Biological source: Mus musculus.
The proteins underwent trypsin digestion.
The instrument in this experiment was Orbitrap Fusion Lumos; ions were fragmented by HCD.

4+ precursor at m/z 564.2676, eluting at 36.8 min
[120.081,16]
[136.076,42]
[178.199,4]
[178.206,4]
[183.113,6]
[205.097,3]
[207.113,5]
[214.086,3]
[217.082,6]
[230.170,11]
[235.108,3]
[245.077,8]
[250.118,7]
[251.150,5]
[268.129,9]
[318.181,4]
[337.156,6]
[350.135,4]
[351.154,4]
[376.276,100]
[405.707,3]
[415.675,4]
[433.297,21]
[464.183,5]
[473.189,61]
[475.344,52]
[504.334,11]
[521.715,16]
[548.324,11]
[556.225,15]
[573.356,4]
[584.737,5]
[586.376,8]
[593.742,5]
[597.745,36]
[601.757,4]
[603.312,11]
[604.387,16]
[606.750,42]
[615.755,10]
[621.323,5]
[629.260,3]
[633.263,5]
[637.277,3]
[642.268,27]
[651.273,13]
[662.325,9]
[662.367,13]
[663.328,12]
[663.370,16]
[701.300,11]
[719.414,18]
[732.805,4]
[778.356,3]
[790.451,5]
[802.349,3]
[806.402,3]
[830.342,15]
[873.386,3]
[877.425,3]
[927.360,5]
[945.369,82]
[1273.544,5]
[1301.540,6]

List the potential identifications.
1. YREDHEDPSTAYADEVK[TMT6plex], 0.99

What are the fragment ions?
136.076,Y immonium
207.113,int(AY-CO)
217.082,int(ED-CO)
230.170,whole tag
235.108,int(AY)
245.077,int(ED)
350.135,int(YAD)
351.154,b5²⁺
376.276,y1
415.675,b6²⁺
464.183,b7-H2O²⁺
473.189,b7²⁺
475.344,y2
521.715,b8²⁺
556.225,b9-H2O²⁺
586.376,y3-H2O
604.387,y3
606.750,b10-H2O²⁺
615.755,b10²⁺
642.268,b11-H2O²⁺
651.273,b11²⁺
701.300,b5
719.414,y4
732.805,b12²⁺
790.451,y5
802.349,a6
830.342,b6
927.360,b7-H2O
945.369,b7
1273.544,a11
1301.540,b11

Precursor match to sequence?
Error in ppm: +1.1 (calculated m/z 564.2670).

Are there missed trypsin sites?
Number missed: 1, directly after R2.

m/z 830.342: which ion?
m/z 830.342 = b6; the first 6 residues (YREDHE), charge 1+.